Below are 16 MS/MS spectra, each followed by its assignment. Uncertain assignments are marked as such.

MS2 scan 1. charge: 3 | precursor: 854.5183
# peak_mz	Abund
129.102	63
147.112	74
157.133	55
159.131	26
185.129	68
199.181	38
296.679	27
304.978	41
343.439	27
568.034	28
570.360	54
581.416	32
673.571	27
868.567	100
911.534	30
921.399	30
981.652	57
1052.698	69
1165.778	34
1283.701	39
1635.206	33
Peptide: RIVVLTNEGTEALLALGIKPVGAVK
Conf.: strong, 90%
Formula: C116H205N31O33; Theoretical neutral mass: 2560.5316 Da; Matched intensity: 68%; Cleavages seen: 8 of 24; Protein match: Probable siderophore-binding lipoprotein YfiY (yfiY, O31567); Order not shown by the fragments: R1-L5, T6-A12, G17-K19, P20-V24
Identified fragments: 129.102 is y1-18; 147.112 is y1; 157.133 is int(AL-28); 185.129 is int(AL); 570.360 is y6; 581.416 is b5; 868.567 is y9; 981.652 is y10; 1052.698 is y11; 1165.778 is y12; 1283.701 is b12

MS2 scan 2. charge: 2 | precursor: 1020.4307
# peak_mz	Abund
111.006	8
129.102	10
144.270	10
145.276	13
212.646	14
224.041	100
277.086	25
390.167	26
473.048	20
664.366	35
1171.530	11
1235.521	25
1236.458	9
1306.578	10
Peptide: M(ox)EIGSAEAPEESDNM(ox)EIR
Conf.: weak, 60%
Runners-up: other, weak, 40%
Identified fragments: 277.086 is b2; 390.167 is b3; 1171.530 is y10-64; 1235.521 is y10; 1306.578 is y11

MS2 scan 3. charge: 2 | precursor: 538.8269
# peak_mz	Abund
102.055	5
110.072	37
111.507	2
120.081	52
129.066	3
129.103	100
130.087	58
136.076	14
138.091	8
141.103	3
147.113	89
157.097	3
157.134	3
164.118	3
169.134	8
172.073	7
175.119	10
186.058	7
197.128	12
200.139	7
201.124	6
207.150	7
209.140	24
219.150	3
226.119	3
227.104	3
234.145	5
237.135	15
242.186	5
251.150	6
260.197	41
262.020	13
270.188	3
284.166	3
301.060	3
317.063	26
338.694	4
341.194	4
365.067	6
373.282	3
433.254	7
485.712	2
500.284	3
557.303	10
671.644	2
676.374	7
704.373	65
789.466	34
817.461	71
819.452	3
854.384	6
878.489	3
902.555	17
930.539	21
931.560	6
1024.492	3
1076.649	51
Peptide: LRESAFLLK
Conf.: very strong, 99%
Formula: C50H85N13O13; Theoretical neutral mass: 1075.6390 Da; Matched intensity: 66%; Cleavages seen: 5 of 8; Protein match: DNA topoisomerase 4 subunit B (parE, Q59192); Order not shown by the fragments: L1-R2, E3-A5
Identified fragments: 102.055 is E immonium; 120.081 is F immonium; 129.103 is y1-18; 130.087 is y1-17; 147.113 is y1; 242.186 is y2-18; 260.197 is y2; 270.188 is b2; 373.282 is y3; 557.303 is b5; 676.374 is a6; 704.373 is b6; 789.466 is a7; 817.461 is b7; 930.539 is b8; 1076.649 is precursor

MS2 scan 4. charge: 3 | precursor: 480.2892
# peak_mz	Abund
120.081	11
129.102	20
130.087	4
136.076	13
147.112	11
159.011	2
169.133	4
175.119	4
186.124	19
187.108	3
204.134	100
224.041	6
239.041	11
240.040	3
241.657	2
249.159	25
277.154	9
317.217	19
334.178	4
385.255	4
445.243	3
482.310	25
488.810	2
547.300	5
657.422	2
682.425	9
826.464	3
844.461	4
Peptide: INRYPISIPPLR
Conf.: very strong, 99%
Formula: C67H111N19O16; Theoretical neutral mass: 1437.8456 Da; Matched intensity: 21%; Cleavages seen: 6 of 11; Protein match: Putative sigma L-dependent transcriptional regulator YqiR (yqiR, P54529); Order not shown by the fragments: I1-Y4, P5-I6, P10-L11
Identified fragments: 136.076 is Y immonium; 175.119 is y1; 241.657 is y4^2; 385.255 is y3; 482.310 is y4; 547.300 is b4; 682.425 is y6; 826.464 is b7-18; 844.461 is b7

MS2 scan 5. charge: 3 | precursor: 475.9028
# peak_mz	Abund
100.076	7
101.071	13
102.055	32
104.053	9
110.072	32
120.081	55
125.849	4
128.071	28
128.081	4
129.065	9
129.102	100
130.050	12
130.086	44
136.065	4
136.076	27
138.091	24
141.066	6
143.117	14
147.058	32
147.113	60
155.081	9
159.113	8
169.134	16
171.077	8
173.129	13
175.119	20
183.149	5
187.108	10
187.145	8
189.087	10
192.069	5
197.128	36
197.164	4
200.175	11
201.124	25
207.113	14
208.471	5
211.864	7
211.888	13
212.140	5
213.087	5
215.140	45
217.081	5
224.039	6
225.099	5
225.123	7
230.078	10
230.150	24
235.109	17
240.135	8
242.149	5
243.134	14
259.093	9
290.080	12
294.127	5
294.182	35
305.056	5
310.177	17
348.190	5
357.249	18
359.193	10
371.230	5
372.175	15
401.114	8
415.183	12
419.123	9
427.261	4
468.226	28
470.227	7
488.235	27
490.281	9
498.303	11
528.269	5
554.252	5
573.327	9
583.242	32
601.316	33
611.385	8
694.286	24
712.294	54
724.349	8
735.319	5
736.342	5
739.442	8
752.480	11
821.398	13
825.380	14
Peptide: TKEEILEDC[+71.0371]FK
Conf.: strong, 90%
Protein match: Heptaprenyl diphosphate synthase component 1 (hepS, P31112)
Identified fragments: 102.055 is E immonium; 120.081 is F immonium; 129.102 is y1-18; 130.086 is y1-17; 147.113 is y1; 212.140 is b2-18; 230.150 is b2; 294.182 is y2; 359.193 is b3; 372.175 is int(EEI); 401.114 is int(EDC[+71.0371]-18); 419.123 is int(EDC[+71.0371]); 468.226 is y3; 470.227 is precursor-17^3; 488.235 is b4; 573.327 is a5; 601.316 is b5; 694.286 is y5-18; 712.294 is y5; 825.380 is y6

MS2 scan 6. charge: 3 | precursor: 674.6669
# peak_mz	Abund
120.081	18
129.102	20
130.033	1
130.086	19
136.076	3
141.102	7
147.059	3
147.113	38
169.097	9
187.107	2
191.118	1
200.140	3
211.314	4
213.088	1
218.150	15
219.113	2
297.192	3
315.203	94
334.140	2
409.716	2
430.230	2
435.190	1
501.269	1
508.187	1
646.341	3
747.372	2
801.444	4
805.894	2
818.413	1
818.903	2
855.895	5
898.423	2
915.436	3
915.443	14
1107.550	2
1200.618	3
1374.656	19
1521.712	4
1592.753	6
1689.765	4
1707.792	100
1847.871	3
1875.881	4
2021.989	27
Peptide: FADRRPGDIATC[+71.0371]FADPAK
Conf.: strong, 90%
Protein match: UDP-glucose 4-epimerase (galE, P55180)
Identified fragments: 120.081 is F immonium; 129.102 is y1-18; 130.086 is y1-17; 141.102 is int(PA-28); 147.113 is y1; 169.097 is int(PA); 191.118 is a2; 200.140 is y2-18; 213.088 is int(DP); 218.150 is y2; 219.113 is b2; 297.192 is y3-18; 315.203 is y3; 334.140 is b3; 430.230 is y4; 501.269 is y5; 508.187 is int(C[+71.0371]FAD); 646.341 is b5; 898.423 is b8-17; 915.443 is b8; 1107.550 is y10; 1200.618 is b11; 1374.656 is b12; 1592.753 is b14; 1689.765 is b15-18; 1707.792 is b15; 1875.881 is b17; 2021.989 is precursor

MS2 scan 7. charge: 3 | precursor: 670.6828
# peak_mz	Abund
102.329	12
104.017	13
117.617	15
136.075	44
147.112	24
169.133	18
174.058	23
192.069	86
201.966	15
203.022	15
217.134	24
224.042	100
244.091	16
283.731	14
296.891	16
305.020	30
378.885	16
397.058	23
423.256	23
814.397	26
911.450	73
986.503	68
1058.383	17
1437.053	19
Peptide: YIRPVNENIPFEDYLK
Conf.: strong, 90%
Formula: C94H140N22O27; Theoretical neutral mass: 2009.0258 Da; Matched intensity: 39%; Cleavages seen: 6 of 15; Protein match: Amidase enhancer (lytB, Q02113); Order not shown by the fragments: Y1-R3, P4-N8, F11-D13, Y14-L15
Identified fragments: 136.075 is Y immonium; 147.112 is y1; 217.134 is b3^2; 423.256 is y3; 814.397 is y6; 911.450 is y7; 986.503 is b8

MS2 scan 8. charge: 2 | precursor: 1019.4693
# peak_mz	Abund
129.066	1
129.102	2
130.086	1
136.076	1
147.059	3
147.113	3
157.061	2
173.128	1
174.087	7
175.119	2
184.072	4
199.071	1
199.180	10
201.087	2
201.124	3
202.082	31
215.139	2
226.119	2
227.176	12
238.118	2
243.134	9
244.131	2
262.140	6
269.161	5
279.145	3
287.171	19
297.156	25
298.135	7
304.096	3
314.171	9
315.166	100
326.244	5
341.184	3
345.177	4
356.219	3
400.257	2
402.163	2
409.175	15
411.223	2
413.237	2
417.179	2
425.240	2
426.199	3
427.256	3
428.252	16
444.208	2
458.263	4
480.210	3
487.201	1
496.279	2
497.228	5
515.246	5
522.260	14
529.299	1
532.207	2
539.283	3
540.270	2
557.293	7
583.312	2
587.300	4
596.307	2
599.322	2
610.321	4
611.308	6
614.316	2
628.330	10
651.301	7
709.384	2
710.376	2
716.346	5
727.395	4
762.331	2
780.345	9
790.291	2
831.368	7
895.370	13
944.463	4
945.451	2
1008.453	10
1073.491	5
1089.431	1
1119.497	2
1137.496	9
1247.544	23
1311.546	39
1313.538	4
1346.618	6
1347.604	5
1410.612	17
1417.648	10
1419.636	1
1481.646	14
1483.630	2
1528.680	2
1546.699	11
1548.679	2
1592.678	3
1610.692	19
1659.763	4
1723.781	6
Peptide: NSLIEAVC[+71.0371]ELDEELM[+15.9949]DK
Conf.: strong, 90%
Protein match: Elongation factor G (fusA, P80868)
Identified fragments: 129.102 is y1-18; 130.086 is y1-17; 147.113 is y1; 173.128 is int(SL-28); 174.087 is a2; 184.072 is b2-18; 199.180 is int(LI-28); 201.087 is int(EA); 201.124 is int(SL); 202.082 is b2; 215.139 is int(IE-28); 227.176 is int(LI); 243.134 is int(IE); 244.131 is y2-18; 262.140 is y2; 287.171 is a3; 297.156 is b3-18; 304.096 is int(C[+71.0371]E); 314.171 is int(IEA); 315.166 is b3; 345.177 is y3-64; 356.219 is int(LIE); 400.257 is a4; 409.175 is y3; 411.223 is b4-17; 413.237 is int(IEAV); 417.179 is int(C[+71.0371]EL); 427.256 is int(LIEA); 428.252 is b4; 458.263 is y4-64; 487.201 is int(ELDE); 522.260 is y4; 529.299 is a5; 532.207 is int(C[+71.0371]ELD); 539.283 is b5-18; 540.270 is b5-17; 557.293 is b5; 587.300 is y5-64; 610.321 is b6-18; 611.308 is b6-17; 628.330 is b6; 651.301 is y5; 709.384 is b7-18; 710.376 is b7-17; 716.346 is y6-64; 727.395 is b7; 762.331 is y6-18; 780.345 is y6; 831.368 is y7-64; 895.370 is y7; 944.463 is y8-64; 1008.453 is y8; 1119.497 is y9-18; 1137.496 is y9; 1247.544 is y10-64; 1311.546 is y10; 1346.618 is y11-64; 1410.612 is y11; 1417.648 is y12-64; 1481.646 is y12; 1546.699 is y13-64; 1592.678 is y13-18; 1610.692 is y13; 1723.781 is y14

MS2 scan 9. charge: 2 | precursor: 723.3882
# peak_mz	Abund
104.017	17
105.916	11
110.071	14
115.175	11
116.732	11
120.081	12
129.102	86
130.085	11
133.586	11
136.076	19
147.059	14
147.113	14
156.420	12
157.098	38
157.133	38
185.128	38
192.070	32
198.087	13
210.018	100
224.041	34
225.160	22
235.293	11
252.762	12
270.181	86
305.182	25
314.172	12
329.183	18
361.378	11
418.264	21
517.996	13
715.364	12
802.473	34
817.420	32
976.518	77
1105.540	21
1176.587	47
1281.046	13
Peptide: GVLAEC[+71.0371]GVEVLGTK
Conf.: strong, 90%
Protein match: Carbamoyl phosphate synthase pyrimidine-specific large chain (pyrAB, P25994)
Identified fragments: 129.102 is a2; 130.085 is y1-17; 147.113 is y1; 157.098 is b2; 157.133 is int(LA-28); 185.128 is int(LA); 270.181 is b3; 305.182 is y3; 314.172 is int(LAE); 418.264 is y4; 802.473 is y8; 976.518 is y9; 1105.540 is y10; 1176.587 is y11

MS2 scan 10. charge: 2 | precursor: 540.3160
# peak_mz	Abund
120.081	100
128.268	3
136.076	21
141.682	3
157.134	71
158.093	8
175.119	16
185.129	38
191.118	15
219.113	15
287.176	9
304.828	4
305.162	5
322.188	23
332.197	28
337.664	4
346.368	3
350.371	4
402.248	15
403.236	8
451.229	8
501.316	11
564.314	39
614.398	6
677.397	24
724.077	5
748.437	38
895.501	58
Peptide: ALFAILEFR
Conf.: very strong, 99%
Formula: C53H82N12O12; Theoretical neutral mass: 1078.6175 Da; Matched intensity: 85%; Cleavages seen: 7 of 8; Protein match: Uncharacterized HTH-type transcriptional regulator YhgD (yhgD, P32398); Order not shown by the fragments: A1-L2
Identified fragments: 120.081 is F immonium; 157.134 is a2; 158.093 is y1-17; 175.119 is y1; 185.129 is b2; 191.118 is int(FA-28); 219.113 is int(FA); 305.162 is y2-17; 322.188 is y2; 332.197 is b3; 403.236 is b4; 451.229 is y3; 564.314 is y4; 677.397 is y5; 748.437 is y6; 895.501 is y7

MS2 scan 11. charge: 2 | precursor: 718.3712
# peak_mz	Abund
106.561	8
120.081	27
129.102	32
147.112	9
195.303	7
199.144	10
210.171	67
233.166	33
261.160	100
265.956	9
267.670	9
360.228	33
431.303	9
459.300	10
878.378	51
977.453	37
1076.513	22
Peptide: LFVVVGC[+71.0371]GGDRDK
Conf.: strong, 90%
Protein match: UDP-N-acetylmuramoyl-L-alanyl-D-glutamate--2,6-diaminopimelate ligase (murE, Q03523)
Identified fragments: 120.081 is F immonium; 129.102 is y1-18; 147.112 is y1; 199.144 is int(VV); 233.166 is a2; 261.160 is b2; 360.228 is b3; 431.303 is a4; 459.300 is b4; 878.378 is y8; 977.453 is y9; 1076.513 is y10

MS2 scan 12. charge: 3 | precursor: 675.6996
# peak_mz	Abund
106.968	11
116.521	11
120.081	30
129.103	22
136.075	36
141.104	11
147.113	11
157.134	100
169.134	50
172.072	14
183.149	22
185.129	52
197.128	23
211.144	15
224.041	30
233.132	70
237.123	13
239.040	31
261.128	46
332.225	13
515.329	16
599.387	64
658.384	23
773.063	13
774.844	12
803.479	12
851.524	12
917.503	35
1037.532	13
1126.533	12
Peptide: M(ox)LTYIGNVTVNGFPGIGKK
Conf.: strong, 90%
Formula: C92H149N23O26S; Theoretical neutral mass: 2024.0765 Da; Matched intensity: 44%; Cleavages seen: 6 of 18; Protein match: Pyruvate carboxylase (pyc, Q9KWU4); Order not shown by the fragments: M1-L2, T3-V10, G12-F13, P14-I16, G17-K18
Identified fragments: 120.081 is F immonium; 129.103 is y1-18; 136.075 is Y immonium; 147.113 is y1; 197.128 is b2-64; 233.132 is a2; 261.128 is b2; 332.225 is y3; 599.387 is y6; 803.479 is y8; 917.503 is y9

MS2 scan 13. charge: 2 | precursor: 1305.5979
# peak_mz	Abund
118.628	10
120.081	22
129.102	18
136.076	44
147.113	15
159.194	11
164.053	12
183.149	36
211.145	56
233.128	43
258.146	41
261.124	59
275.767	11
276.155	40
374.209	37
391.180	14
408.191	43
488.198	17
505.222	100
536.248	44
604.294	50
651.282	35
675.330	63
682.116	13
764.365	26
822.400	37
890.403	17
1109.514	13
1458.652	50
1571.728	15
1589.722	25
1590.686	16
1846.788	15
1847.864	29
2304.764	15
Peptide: IPYFQDGSIMSFDC[+71.0371]LFAVNDEK
Conf.: strong, 90%
Protein match: Uncharacterized ATPase YjoB (yjoB, O34703)
Identified fragments: 120.081 is F immonium; 129.102 is y1-18; 136.076 is Y immonium; 147.113 is y1; 183.149 is a2; 211.145 is b2; 233.128 is int(PY-28); 258.146 is y2-18; 261.124 is int(PY); 276.155 is y2; 374.209 is b3; 391.180 is y3; 408.191 is int(PYF); 488.198 is y4-17; 505.222 is y4; 536.248 is int(PYFQ); 604.294 is y5; 675.330 is y6; 764.365 is b6; 822.400 is y7; 890.403 is b8-18; 1109.514 is y9; 1458.652 is y12; 1589.722 is y13

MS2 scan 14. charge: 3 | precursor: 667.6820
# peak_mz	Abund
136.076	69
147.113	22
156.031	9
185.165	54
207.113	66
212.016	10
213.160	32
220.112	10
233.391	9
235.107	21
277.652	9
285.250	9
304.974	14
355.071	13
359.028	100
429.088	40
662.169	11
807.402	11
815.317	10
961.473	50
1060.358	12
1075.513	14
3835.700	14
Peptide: IVTLEGDVVNPGGSMTGGAVK
Conf.: strong, 90%
Formula: C85H145N23O30S; Theoretical neutral mass: 2000.0248 Da; Matched intensity: 30%; Cleavages seen: 5 of 20; Protein match: Chromosome partition protein Smc (smc, P51834); Order not shown by the fragments: I1-V2, T3-V9, P11-G12, G13-V20
Identified fragments: 147.113 is y1; 185.165 is a2; 213.160 is b2; 807.402 is y9; 961.473 is y11; 1075.513 is y12

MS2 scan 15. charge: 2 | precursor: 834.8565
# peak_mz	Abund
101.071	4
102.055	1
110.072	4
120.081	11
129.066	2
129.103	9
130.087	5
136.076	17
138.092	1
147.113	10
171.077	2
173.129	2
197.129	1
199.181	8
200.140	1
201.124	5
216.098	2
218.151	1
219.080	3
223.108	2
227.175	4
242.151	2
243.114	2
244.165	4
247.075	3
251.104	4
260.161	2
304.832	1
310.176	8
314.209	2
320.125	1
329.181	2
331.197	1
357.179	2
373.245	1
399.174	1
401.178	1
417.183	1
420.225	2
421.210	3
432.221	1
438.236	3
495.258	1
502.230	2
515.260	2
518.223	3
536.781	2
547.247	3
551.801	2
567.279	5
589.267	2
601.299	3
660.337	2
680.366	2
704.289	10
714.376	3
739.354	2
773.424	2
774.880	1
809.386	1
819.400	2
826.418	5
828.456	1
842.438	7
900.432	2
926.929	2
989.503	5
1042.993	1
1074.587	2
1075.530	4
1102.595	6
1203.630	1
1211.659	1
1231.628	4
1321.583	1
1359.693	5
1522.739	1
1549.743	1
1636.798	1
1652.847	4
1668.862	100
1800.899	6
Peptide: DMTDMC[+71.0371]QLIDAADR
Conf.: strong, 90%
Protein match: HTH-type transcriptional regulator GlvR (glvR, P54717)
Identified fragments: 101.071 is Q immonium; 219.080 is a2; 247.075 is b2; 320.125 is a3; 432.221 is y4; 547.247 is y5; 660.337 is y6; 773.424 is y7; 1075.530 is y9; 1321.583 is y11

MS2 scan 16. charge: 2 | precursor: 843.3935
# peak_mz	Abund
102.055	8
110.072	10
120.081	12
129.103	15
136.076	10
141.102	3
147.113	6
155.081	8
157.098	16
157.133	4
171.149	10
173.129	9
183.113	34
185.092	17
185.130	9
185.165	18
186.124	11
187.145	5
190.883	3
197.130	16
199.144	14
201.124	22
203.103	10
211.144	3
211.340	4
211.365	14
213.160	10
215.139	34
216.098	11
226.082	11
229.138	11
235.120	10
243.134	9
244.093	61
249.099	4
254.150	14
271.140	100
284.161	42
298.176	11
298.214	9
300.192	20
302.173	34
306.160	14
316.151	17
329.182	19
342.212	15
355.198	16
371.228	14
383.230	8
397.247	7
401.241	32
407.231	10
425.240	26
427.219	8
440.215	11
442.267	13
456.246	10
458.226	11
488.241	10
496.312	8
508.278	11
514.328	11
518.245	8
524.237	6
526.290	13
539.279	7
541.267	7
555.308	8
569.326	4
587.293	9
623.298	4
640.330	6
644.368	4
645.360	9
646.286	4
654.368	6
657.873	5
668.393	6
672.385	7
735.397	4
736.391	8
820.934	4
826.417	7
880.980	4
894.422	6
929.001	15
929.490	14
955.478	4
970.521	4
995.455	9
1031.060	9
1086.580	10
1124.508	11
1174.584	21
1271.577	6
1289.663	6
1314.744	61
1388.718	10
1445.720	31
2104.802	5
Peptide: VTDVFETTFGAPDMR
Conf.: strong, 90%
Formula: C74H112N18O25S; Theoretical neutral mass: 1684.7767 Da; Matched intensity: 12%; Cleavages seen: 8 of 14; Protein match: Uncharacterized protein YhfF (yhfF, O07604); Order not shown by the fragments: V1-T2, T8-A11, P12-D13, M14-R15
Identified fragments: 102.055 is E immonium; 120.081 is F immonium; 173.129 is a2; 183.113 is b2-18; 201.124 is b2; 306.160 is y2; 316.151 is b3; 518.245 is y4; 894.422 is y8; 995.455 is y9; 1124.508 is y10; 1271.577 is y11

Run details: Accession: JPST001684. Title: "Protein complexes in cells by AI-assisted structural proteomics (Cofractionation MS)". This one is from Bacillus subtilis subsp. subtilis str. 168. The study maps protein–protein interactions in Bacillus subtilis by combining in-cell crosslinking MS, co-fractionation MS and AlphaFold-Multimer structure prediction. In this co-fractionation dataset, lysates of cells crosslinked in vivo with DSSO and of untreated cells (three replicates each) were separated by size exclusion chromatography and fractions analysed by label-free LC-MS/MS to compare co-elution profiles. Protease used: trypsin. Instrument: Q Exactive.